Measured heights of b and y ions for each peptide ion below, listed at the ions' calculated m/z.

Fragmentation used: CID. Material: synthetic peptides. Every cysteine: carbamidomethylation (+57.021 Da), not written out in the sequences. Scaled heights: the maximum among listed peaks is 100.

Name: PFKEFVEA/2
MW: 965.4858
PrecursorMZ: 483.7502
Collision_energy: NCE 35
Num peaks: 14
219.098 13 y2
245.128 10 b2
318.166 4 y3
373.223 7 b3
374.705 8 b6²⁺
439.226 100 b7²⁺
465.234 6 y4
502.266 8 b4
594.277 2 y5
649.334 9 b5
722.372 34 y6
748.403 60 b6
869.440 19 y7
877.445 5 b7

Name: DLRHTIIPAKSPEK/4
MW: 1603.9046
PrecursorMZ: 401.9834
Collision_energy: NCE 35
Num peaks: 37
147.113 12 y1
187.108 12 y3²⁺
230.624 27 y4²⁺
252.813 3 y7³⁺
261.643 9 b4²⁺
276.155 3 y2
290.508 2 y8³⁺
294.671 5 y5²⁺
312.167 8 b5²⁺
361.885 11 y10³⁺
368.709 100 b6²⁺
373.208 95 y3
378.716 39 y7²⁺
382.565 12 b10³⁺
385.219 3 b3
411.575 5 b11³⁺
425.251 39 b7²⁺
435.258 23 y8²⁺
443.926 3 b12³⁺
459.605 5 y12³⁺
460.240 44 y4
473.777 12 b8²⁺
486.940 39 b13³⁺
491.800 6 y9²⁺
497.300 2 y13³⁺
509.296 31 b9²⁺
522.278 11 b4
542.324 9 y10²⁺
573.343 19 b10²⁺
588.335 5 y5
610.854 5 y11²⁺
616.859 2 b11²⁺
623.326 3 b5
659.372 2 y6
736.410 9 b6
756.425 6 y7
849.494 14 b7

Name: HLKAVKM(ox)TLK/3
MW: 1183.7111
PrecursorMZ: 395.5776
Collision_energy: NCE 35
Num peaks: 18
147.113 19 y1
251.150 29 b2
275.179 10 b5²⁺
318.691 10 y5²⁺
339.227 24 b6²⁺
361.245 5 y3
368.225 38 y6²⁺
379.245 57 b3
403.744 10 y7²⁺
412.744 10 b7²⁺
450.282 5 b4
463.268 14 b8²⁺
467.791 19 y8²⁺
508.280 24 y4
519.810 100 b9²⁺
524.333 29 y9²⁺
549.351 14 b5
636.375 10 y5

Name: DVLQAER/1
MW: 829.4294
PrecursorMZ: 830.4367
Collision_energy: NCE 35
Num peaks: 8
328.187 3 b3
375.199 2 y3
456.245 3 b4
503.257 2 y4
527.282 4 b5
616.341 4 y5
656.325 1 b6
715.410 100 y6

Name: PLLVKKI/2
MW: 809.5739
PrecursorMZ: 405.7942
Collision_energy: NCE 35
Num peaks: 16
132.102 13 y1
211.144 49 b2
244.184 1 y4²⁺
260.197 21 y2
276.199 3 b5²⁺
300.726 4 y5²⁺
324.228 23 b3
340.247 83 b6²⁺
357.268 57 y6²⁺
388.292 63 y3
423.297 14 b4
487.360 24 y4
551.392 27 b5
600.444 100 y5
679.487 22 b6
713.528 21 y6

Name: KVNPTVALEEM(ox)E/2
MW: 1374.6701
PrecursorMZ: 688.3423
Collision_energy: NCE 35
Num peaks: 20
295.096 8 y2
342.214 8 b3
412.255 1 b8²⁺
424.138 7 y3
540.314 6 b5
541.298 4 b10²⁺
553.181 15 y4
614.816 21 b11²⁺
639.382 100 b6
666.265 24 y5
710.420 23 b7
737.302 91 y6
823.504 37 b8
836.371 6 y7
937.418 1 y8
952.546 21 b9
1034.471 17 y9
1081.589 13 b10
1148.514 4 y10
1228.624 1 b11

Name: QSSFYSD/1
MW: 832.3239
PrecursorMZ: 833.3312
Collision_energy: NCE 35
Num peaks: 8
303.130 3 b3
384.140 33 y3
450.198 33 b4
531.209 14 y4
613.262 100 b5
618.241 31 y5
700.294 44 b6
705.273 6 y6

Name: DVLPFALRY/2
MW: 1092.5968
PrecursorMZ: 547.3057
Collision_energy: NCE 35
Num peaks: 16
182.081 3 y1
215.103 26 b2
328.187 31 b3
338.182 4 y2
383.716 35 y6²⁺
425.239 1 b4
440.258 35 y7²⁺
451.266 3 y3
456.769 10 b8²⁺
522.303 2 y4
643.345 2 b6
669.372 2 y5
756.429 2 b7
766.425 100 y6
879.509 11 y7
912.530 8 b8